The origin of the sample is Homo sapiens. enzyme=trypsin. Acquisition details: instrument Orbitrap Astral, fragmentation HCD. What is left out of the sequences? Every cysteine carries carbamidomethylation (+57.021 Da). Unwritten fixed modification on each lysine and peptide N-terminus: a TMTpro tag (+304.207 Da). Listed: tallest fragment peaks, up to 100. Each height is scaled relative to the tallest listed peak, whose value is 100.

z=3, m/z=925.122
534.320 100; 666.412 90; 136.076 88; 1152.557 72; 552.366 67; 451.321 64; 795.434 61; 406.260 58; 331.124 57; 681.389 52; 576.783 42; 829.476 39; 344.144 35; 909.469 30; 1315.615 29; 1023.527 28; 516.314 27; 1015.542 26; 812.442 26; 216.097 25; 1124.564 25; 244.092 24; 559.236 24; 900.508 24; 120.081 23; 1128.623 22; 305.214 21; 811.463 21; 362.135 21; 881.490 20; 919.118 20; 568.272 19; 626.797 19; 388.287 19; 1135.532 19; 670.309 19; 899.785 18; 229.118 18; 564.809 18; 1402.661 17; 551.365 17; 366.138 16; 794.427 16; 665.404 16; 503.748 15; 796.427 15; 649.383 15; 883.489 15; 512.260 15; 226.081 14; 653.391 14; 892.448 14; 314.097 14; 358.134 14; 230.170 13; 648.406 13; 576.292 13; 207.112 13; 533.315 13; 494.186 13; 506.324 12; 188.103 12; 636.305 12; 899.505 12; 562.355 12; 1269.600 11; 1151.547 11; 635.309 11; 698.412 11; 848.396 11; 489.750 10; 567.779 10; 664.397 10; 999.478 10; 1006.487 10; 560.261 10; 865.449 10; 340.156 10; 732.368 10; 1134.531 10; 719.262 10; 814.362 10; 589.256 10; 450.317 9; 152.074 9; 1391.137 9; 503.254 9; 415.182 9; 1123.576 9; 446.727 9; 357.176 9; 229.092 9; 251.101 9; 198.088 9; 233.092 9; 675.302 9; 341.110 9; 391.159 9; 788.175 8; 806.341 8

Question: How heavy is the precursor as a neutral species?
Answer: Applying (m/z − 1.00728) × 3 yields 2772.344 Da.

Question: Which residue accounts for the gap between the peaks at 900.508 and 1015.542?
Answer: Taking the difference yields 115.034, in agreement with aspartate (D), residue mass 115.027.

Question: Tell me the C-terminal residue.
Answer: Lysine (K).

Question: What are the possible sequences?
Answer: TQFNNNEYSQDLDAYNTK (firm)

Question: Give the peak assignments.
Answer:
451.321 → y1
552.366 → y2
666.412 → y3
829.476 → y4
900.508 → y5
1015.542 → y6
1128.623 → y7
564.809 → y7++
406.260 → b1
534.320 → b2
681.389 → b3
795.434 → b4
909.469 → b5
1023.527 → b6
1152.557 → b7
1315.615 → b8
1402.661 → b9
648.406 → y3-H2O
649.383 → y3-NH3
811.463 → y4-H2O
812.442 → y4-NH3
883.489 → y5-NH3
516.314 → b2-H2O
892.448 → b5-NH3
1006.487 → b6-NH3
1134.531 → b7-H2O
1135.532 → b7-NH3
506.324 → a2
653.391 → a3
1124.564 → a7
919.118 → p-H2O+++
188.103 → internal SQ-CO
198.088 → internal SQ-H2O
216.097 → internal SQ
226.081 → internal NE-H2O
229.092 → internal NN
229.118 → internal DL
233.092 → internal YS-H2O
244.092 → internal NE
251.101 → internal YS
331.124 → internal SQD
344.144 → internal DLD
357.176 → internal QDL
358.134 → internal NNE
415.182 → internal DLDA
494.186 → internal NEYS
120.081 → immonium F
136.076 → immonium Y
305.214 → cleaved tag